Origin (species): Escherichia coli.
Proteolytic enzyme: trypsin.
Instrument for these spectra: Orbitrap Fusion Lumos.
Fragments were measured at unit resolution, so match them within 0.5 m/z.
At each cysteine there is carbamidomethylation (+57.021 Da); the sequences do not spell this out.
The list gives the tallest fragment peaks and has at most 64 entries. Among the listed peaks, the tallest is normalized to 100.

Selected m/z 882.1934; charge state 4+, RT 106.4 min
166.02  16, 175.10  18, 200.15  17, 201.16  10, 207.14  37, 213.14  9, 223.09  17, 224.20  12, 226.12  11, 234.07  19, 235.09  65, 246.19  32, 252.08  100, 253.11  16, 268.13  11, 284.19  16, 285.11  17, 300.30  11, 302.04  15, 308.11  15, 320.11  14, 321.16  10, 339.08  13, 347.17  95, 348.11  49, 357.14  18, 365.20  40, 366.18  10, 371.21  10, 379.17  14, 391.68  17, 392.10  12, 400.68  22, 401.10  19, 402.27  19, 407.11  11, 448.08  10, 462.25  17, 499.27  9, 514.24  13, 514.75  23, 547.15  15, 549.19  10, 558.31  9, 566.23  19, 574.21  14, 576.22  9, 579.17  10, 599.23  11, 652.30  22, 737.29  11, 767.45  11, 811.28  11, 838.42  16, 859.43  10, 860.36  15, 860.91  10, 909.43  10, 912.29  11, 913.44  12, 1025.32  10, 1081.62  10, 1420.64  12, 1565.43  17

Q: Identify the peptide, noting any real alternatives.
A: HNLPHNSLNFVFHGGSGSTAQEIKDSVSYGVVK - 0.99

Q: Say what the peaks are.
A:
234.07  b2-18
235.09  b2-17
246.19  y2
252.08  b2
300.30  b5^2
347.17  b3-18
357.14  b6^2
365.20  b3
366.18  b3 iso1
400.68  b7^2
402.27  y4
462.25  b4
514.75  b9^2
599.23  b5
652.30  y6
838.42  y8
913.44  b8
1081.62  y10
1420.64  b12